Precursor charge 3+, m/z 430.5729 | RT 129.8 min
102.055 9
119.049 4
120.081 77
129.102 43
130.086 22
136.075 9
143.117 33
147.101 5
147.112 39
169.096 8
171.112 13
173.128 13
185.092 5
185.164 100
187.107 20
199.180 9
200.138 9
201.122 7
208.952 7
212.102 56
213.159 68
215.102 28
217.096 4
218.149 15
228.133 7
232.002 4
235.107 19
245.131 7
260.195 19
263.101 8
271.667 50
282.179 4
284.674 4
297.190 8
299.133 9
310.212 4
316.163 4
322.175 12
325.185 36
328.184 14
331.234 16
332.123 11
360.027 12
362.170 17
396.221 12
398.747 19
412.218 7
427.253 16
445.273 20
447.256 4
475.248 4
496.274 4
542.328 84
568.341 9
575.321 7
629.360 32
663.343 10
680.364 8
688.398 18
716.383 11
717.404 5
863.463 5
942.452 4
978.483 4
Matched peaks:
147.112,y1 +K
218.149,y2 +A
331.234,y3 +I
445.273,y4 +N
542.328,y5 +P
271.667,y5 2+
629.360,y6 +S
716.383,y7 +S
863.463,y8 +F
978.483,y9 +D
213.159,b2 +VI
427.253,b4 +VD
129.102,y1-H2O
130.086,y1-NH3
200.138,y2-H2O
201.122,y2-NH3
942.452,b9-NH3
185.164,a2
185.092,int. SP
187.107,int. VD-CO
212.102,int. PN
215.102,int. VD
217.096,int. FS-H2O
228.133,int. NI
235.107,int. FS
263.101,int. DF
299.133,int. SPN
325.185,int. PNI
328.184,int. IVD
362.170,int. VDF
396.221,int. PNIA
412.218,int. SPNI
120.081,immonium F
Proposed sequence: VIVDFSSPNIAK [0.99]
Formula: C59H96N14O18; Theoretical neutral mass: 1288.7027 Da; Backbone bonds with an ion: 10 of 11; From protein: Arginine--tRNA ligase, cytoplasmic (RARS1, P54136); Taxon: Homo sapiens; Order not shown by the fragments: V1-I2

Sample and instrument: Sample: Homo sapiens. Sample details: material: colorectal tissue, microdissected cells (FFPE); clinical group: normal mucosa. For digestion, trypsin was used. Spectra were acquired by HCD fragmentation.